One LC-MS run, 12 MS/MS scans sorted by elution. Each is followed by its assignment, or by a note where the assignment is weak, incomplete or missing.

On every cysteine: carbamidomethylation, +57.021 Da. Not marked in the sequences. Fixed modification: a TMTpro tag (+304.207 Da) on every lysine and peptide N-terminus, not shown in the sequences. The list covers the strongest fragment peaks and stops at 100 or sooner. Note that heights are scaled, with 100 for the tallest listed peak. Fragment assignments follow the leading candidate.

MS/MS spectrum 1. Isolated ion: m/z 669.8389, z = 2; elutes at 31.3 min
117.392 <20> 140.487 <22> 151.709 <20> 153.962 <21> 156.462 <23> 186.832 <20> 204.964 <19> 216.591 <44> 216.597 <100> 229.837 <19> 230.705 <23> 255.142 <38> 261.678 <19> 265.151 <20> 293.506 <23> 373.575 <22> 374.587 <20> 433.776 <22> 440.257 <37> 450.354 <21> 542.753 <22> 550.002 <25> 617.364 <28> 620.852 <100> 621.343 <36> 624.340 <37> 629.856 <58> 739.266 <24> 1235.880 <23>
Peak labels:
* 440.257 = y4
* 624.340 = y6
* 255.142 = y2-NH3
* 617.364 = b3-H3PO4
* 620.852 = prec-H3PO4++
Candidate: SRS[+79.9663]PSPAPR, 0.85
Molecular formula: C47[13C]7H93N16[15N]2O19P
Cleavages seen: 2 of 8
Species: Homo sapiens
Order taken from the database: S1-S3, P4-S5, P6-R9

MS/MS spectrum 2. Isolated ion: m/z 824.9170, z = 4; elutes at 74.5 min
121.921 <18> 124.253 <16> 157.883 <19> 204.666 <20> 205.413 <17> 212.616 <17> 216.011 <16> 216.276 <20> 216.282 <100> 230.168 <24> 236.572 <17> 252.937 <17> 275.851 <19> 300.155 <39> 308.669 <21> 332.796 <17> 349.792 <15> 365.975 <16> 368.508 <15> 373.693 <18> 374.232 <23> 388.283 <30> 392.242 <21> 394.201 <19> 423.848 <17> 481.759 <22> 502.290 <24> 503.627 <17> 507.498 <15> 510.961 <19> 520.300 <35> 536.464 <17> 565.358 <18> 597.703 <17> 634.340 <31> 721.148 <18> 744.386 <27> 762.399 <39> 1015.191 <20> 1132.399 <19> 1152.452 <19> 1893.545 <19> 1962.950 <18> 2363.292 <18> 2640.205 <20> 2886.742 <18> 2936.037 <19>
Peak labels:
* 565.358 = y2
* 392.242 = b1
* 520.300 = b2
* 634.340 = b3
* 762.399 = b4
* 502.290 = b2-H2O
* 744.386 = b4-H2O
Candidate: SQNQVTIPS[+79.9663]QDQEHGHKENK, 0.80; alternatively SQNQVT[+79.9663]IPSQDQEHGHKENK, 0.10
Species: Homo sapiens

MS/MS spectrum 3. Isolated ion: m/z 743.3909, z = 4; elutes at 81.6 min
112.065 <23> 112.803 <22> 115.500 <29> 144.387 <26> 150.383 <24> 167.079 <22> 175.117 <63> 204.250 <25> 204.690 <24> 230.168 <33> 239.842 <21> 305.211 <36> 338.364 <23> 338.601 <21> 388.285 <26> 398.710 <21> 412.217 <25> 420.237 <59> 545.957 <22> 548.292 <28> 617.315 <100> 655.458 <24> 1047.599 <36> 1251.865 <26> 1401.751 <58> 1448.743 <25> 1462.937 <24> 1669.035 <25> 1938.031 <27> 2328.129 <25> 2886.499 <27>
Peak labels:
* 175.117 = y1
* 1047.599 = y6
* 1401.751 = y9
* 420.237 = b1
* 548.292 = b2
* 617.315 = b3-H3PO4
* 305.211 = intact tag
Candidate: DQS[+79.9663]PEPKVPEQPVKEDR, 0.90
Molecular formula: C108[13C]21H212N27[15N]6O43P
Cleavages seen: 5 of 16
Species: Homo sapiens
Order taken from the database: S3-V8, P9-Q11, P12-D16

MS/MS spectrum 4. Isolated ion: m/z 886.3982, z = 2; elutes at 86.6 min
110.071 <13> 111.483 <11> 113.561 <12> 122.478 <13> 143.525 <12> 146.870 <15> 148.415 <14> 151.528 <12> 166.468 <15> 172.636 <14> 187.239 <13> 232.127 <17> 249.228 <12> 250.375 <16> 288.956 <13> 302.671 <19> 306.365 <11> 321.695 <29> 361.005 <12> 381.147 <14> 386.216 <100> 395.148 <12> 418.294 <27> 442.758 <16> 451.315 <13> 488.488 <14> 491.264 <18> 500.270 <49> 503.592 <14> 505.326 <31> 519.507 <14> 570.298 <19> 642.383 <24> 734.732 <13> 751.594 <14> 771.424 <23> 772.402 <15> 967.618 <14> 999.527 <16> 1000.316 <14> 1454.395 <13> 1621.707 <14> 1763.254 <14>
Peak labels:
* 232.127 = y2
* 418.294 = b1
* 505.326 = b2
* 642.383 = b3
* 771.424 = b4
* 999.527 = b6
* 500.270 = b6++
* 491.264 = b6-H2O++
* 570.298 = b8-H3PO4++
* 110.071 = imm. H
Candidate: ISHELDS[+79.9663]ASSEVN, 0.60; alternatively ISHELDSASS[+79.9663]EVN, 0.20; alternatively ISHELDSAS[+79.9663]SEVN, 0.15
Species: Homo sapiens

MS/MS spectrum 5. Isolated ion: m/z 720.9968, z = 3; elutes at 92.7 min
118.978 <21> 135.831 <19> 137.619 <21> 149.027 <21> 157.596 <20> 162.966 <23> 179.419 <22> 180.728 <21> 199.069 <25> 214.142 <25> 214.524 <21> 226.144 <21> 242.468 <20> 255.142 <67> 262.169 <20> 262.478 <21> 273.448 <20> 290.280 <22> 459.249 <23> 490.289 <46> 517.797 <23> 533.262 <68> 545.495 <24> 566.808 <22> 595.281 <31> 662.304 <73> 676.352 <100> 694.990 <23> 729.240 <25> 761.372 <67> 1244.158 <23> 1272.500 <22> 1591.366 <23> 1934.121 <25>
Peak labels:
* 533.262 = y5
* 662.304 = y6
* 761.372 = y7
* 490.289 = b2
* 676.352 = b4
* 255.142 = y2-NH3
Candidate: GQGELS[+79.9663]SEDIVESSSPR, 0.60; alternatively GQGELSS[+79.9663]EDIVESSSPR, 0.30
Species: Homo sapiens

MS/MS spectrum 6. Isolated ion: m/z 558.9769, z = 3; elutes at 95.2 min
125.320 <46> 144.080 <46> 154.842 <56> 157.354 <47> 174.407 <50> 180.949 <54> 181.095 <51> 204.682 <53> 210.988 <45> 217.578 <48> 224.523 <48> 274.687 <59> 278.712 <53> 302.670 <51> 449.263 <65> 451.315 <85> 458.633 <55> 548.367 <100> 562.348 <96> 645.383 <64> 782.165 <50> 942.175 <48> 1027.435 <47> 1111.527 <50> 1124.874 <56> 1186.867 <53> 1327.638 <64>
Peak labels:
* 451.315 = y1
* 548.367 = y2
* 274.687 = y2++
* 449.263 = b2
* 562.348 = b3
* 645.383 = b4-H3PO4
Candidate: SGLT[+79.9663]VPTSPK, 0.60; alternatively SGLTVPTS[+79.9663]PK, 0.35; alternatively SGLTVPT[+79.9663]SPK, 0.05
Species: Homo sapiens

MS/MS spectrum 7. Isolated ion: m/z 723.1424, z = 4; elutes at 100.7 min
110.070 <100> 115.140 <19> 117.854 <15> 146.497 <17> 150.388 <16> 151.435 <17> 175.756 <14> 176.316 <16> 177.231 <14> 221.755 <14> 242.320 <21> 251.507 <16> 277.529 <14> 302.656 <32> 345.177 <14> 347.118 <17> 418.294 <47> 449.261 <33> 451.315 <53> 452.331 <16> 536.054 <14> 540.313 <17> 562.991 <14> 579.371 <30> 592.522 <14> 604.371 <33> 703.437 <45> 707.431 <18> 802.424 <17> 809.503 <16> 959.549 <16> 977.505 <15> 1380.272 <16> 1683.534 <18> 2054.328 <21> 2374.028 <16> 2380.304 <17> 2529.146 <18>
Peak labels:
* 451.315 = y1
* 579.371 = y2
* 707.431 = y4
* 418.294 = b1
* 604.371 = b2
* 703.437 = b3
* 449.261 = b5++
* 540.313 = b7-H3PO4++
* 110.070 = imm. H
Candidate: LWVHGLS[+79.9663]KEQASASGAQK, 0.55; alternatively LWVHGLSKEQASAS[+79.9663]GAQK, 0.15; alternatively LWVHGLSKEQAS[+79.9663]ASGAQK, 0.15
Species: Homo sapiens

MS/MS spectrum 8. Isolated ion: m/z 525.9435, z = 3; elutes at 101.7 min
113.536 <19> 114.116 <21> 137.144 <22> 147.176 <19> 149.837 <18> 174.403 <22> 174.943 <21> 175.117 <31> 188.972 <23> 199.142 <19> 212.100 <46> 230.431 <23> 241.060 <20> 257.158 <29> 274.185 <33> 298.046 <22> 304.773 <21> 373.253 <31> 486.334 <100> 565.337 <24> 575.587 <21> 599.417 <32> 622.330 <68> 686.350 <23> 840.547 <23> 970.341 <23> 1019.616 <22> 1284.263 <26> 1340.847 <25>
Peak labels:
* 175.117 = y1
* 274.185 = y2
* 373.253 = y3
* 486.334 = y4
* 599.417 = y5
* 622.330 = b3
* 257.158 = y2-NH3
Candidate: TSESS[+79.9663]TILVVR, 0.50; alternatively TSESST[+79.9663]ILVVR, 0.25; alternatively TSES[+79.9663]STILVVR, 0.20

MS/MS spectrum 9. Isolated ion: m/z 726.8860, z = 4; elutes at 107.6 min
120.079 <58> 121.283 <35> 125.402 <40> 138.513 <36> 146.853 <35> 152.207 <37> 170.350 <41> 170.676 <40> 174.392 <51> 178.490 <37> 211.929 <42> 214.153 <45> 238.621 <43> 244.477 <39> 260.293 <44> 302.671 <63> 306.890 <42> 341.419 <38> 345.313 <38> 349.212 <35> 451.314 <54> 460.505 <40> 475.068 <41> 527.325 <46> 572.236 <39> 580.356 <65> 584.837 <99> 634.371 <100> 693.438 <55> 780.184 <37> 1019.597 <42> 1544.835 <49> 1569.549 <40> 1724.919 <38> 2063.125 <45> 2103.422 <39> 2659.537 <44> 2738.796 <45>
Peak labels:
* 451.314 = y1
* 580.356 = y2
* 693.438 = y3
* 527.325 = b4++
* 584.837 = b5++
* 634.371 = b6++
* 120.079 = imm. F
Candidate: STQKDVSQSSIS[+79.9663]FQIEK, 0.85
Molecular formula: C105[13C]21H210N25[15N]6O43P
Cleavages seen: 6 of 16
Species: Homo sapiens
Order taken from the database: S1-K4, S7-Q14

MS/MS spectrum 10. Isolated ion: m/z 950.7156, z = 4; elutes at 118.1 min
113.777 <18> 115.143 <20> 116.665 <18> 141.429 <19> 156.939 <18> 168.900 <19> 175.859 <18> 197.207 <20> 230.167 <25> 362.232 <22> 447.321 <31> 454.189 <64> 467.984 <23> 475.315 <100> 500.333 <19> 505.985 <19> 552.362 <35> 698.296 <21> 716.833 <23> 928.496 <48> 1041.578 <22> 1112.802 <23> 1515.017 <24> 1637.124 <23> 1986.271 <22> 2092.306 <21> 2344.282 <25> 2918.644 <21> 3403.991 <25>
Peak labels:
* 552.362 = y2
* 362.232 = b1
* 475.315 = b2
* 928.496 = b7
* 1041.578 = b8
* 447.321 = a2
* 454.189 = int(PPGSD)
Candidate: GIPPGSDLPSVSETDETATHSQTDLS[+79.9663]QITK, 0.15; alternatively GIPPGSDLPS[+79.9663]VSETDETATHSQTDLSQITK, 0.10; alternatively GIPPGSDLPSVS[+79.9663]ETDETATHSQTDLSQITK, 0.05; alternatively GIPPGSDLPSVSETDETATHS[+79.9663]QTDLSQITK, 0.05

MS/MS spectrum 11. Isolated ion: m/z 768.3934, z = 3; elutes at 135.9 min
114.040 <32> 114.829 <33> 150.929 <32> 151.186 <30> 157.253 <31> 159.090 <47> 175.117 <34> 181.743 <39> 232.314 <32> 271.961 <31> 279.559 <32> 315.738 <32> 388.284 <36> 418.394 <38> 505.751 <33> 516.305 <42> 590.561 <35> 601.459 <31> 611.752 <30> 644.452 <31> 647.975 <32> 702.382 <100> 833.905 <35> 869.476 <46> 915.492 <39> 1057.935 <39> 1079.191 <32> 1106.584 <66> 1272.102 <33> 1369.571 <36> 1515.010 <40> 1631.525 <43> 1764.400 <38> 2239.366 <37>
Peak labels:
* 175.117 = y1
* 869.476 = y8
* 516.305 = b3
* 702.382 = b4
* 915.492 = b6
* 1106.584 = y11-H3PO4
* 159.090 = imm. W
Candidate: GPGWVNLAPAS[+79.9663]PGQLTTPR, 0.90
Molecular formula: C94[13C]7H161N26[15N]2O31P
Cleavages seen: 5 of 18
Species: Homo sapiens
Order taken from the database: G1-G3, V5-N6, L7-S11, P12-P18

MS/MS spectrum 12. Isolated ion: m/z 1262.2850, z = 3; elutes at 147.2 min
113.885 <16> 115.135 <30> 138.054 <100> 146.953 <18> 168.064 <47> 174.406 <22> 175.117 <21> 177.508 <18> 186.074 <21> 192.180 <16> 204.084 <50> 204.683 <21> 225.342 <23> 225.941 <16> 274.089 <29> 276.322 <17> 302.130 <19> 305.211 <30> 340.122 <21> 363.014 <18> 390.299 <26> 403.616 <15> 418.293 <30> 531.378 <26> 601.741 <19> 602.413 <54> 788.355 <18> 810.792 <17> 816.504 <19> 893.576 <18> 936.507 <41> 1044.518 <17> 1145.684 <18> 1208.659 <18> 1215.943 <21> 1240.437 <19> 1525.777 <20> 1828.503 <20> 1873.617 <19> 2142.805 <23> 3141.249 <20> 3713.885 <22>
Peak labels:
* 175.117 = y1
* 1145.684 = y7
* 418.293 = b1
* 531.378 = b2
* 602.413 = b3
* 936.507 = b6
* 390.299 = a1
* 305.211 = intact tag
Candidate: ILASSCCS[+79.9663]SNILGSVNVCGFEPDQVKVR, 0.20; alternatively ILASSCCSS[+79.9663]NILGSVNVCGFEPDQVKVR, 0.20; alternatively ILASSCCSSNILGS[+79.9663]VNVCGFEPDQVKVR, 0.15

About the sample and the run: Sample from Homo sapiens. Obese participants were followed before and 3 and 6 months after bariatric surgery, and compared with normal-weight controls. Sperm and seminal fluid proteomes and phosphoproteomes were measured with TMT labelling. The protein sample was treated with trypsin for digestion. Fragmentation was carried out by HCD, with Q Exactive as the instrument.